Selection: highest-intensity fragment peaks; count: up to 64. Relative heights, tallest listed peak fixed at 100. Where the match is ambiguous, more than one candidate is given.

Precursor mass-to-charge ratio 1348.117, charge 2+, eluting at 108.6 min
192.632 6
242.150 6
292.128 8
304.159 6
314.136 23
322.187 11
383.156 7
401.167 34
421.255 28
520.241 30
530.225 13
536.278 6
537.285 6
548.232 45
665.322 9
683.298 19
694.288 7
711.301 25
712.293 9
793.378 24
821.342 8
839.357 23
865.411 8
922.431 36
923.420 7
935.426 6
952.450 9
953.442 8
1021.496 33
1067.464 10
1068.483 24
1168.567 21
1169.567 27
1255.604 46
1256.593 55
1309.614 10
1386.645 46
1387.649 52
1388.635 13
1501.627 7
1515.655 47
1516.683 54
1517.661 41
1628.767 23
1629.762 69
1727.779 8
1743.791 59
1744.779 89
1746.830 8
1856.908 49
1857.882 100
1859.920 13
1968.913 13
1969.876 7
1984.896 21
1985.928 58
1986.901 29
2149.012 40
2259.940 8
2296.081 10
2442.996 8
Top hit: SPTDFYQLDLEMSFVEQEDVFR
Confidence: 99%
PTMs: none
Molecular formula: C121H175N27O41S
Calculated mass: 2694.2159 Da
Cleavages seen: 17 of 21
Protein: Aspartate--tRNA(Asp/Asn) ligase (aspS, A1B431)
Species: Paracoccus denitrificans
Measured neutral mass: 2694.219 Da
Residues whose order the peaks leave open: S1-D4, F21-R22
Annotated peaks: y2 +FR (322.187), y3 +V (421.255), y4 +D (536.278), y5 +E (665.322), y6 +Q (793.378), y7 +E (922.431), y8 +V (1021.496), y9 +F (1168.567), y10 +S (1255.604), y11 +M (1386.645), y12 +E (1515.655), y13 +L (1628.767), y14 +D (1743.791), y15 +L (1856.908), y16 +Q (1984.896), b4 (401.167), b5 +F (548.232), b6 +Y (711.301), b7 +Q (839.357), b8 +L (952.450), b9 +D (1067.464), b11 +LE (1309.614), b4-18 (383.156), b5-18 (530.225), b7-18 (821.342), b8-17 (935.426), a5 (520.241), internal QL (242.150), internal YQ (292.128), internal PTD (314.136), y9 iso1 (1169.567), y11 iso1 (1387.649), y14 iso1 (1744.779)

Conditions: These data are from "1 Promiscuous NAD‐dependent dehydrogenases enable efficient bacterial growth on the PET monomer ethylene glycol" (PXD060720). The sample originates from Paracoccus denitrificans SD1. Conditions of this sample: material: cells. Proteolysis was carried out with trypsin. Note that the data were acquired on Orbitrap Exploris 480 with HCD fragmentation.